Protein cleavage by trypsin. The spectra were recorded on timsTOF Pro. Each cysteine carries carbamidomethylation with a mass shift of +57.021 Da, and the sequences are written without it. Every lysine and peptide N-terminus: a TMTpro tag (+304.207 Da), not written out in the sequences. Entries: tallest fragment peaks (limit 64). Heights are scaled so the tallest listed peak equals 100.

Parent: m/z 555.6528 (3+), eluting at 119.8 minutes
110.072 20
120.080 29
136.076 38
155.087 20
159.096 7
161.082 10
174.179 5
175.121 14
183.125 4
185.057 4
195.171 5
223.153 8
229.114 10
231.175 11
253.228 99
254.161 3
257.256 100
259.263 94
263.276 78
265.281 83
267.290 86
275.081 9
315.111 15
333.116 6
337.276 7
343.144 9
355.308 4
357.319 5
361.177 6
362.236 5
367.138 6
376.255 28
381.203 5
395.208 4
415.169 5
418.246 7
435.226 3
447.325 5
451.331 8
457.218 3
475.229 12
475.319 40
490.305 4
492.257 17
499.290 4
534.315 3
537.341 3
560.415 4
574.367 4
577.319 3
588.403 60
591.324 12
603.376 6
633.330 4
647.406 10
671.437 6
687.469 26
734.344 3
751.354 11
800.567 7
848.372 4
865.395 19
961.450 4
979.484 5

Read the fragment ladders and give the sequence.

A precursor at m/z 555.6528 with charge 3+ means a neutral mass of 1663.937 Da.

y series from the C-terminal end, starting value H2O + H+ (19.018):
y1 175.121: +156.103 = R
y 492.257: +317.136 = a gap (could be M + W, in either order)
y 591.324: +99.067 = V
y 751.354: +160.030 = C(+57.02)
y 865.395: +114.041 = N
Between the last y ion and the whole peptide (MH+): 799.55 = an unassigned stretch

For the b series, read from the N-terminus and start from a proton (1.007):
b1 376.255: +375.248 = A with the terminal +304.21
b2 475.319: +99.064 = V
b3 588.403: +113.084 = L/I
b4 687.469: +99.066 = V
b5 800.567: +113.098 = L/I

These steps get as far as AVLVLNCV{317.136}R, leaving the gaps open. L stands for leucine or isoleucine, which have the same mass.

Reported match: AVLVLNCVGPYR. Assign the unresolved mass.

GPY accounts for the 317.136 gap (calc. 317.138).
The whole peptide comes to 1663.940 Da, against 1663.937 measured.

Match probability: 99%
Annotated peaks: 175.121 (y1); 492.257 (y4); 591.324 (y5); 751.354 (y6); 865.395 (y7); 376.255 (b1); 475.319 (b2); 588.403 (b3); 687.469 (b4); 800.567 (b5); 161.082 (y2-NH3++); 475.229 (y4-NH3); 848.372 (y7-NH3); 961.450 (y8-NH3); 447.325 (a2); 560.415 (a3); 136.076 (imm Y)